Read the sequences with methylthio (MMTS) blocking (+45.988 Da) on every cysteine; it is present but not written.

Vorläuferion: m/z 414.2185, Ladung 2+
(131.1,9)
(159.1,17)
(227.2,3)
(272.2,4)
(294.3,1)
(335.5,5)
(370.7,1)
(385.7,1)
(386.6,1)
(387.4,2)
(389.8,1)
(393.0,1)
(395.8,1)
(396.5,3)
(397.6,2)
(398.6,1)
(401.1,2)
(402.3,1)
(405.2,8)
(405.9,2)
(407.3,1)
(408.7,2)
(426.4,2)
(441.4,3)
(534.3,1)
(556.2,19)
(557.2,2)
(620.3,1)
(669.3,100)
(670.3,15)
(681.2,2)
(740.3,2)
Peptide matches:
1. SALDFFK, probability 0.98
Modified residues: none
Molecular formula: C40H58N8O11
Error: -0.1 ppm
Matched intensity: 82%
Backbone bonds with an ion: 4 of 6
Order not fixed by the main ion series: S1-A2, F6-K7
Interpreted peaks: 669.3 [y5], 556.2 [y4], 159.1 [b2], 670.3 [y5 iso1], 131.1 [a2], 405.2 [precursor-H2O++], 272.2 [b3], 441.4 [y3], 557.2 [y4 iso1], 534.3 [b5]

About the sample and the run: The material is from Bemisia tabaci. Experimental condition: material: whole adult insects; medium: cotton seedlings. Proteolysis: trypsin. Instrument used: LTQ Orbitrap Velos. Fragments were measured at unit resolution, so match them within 0.5 m/z.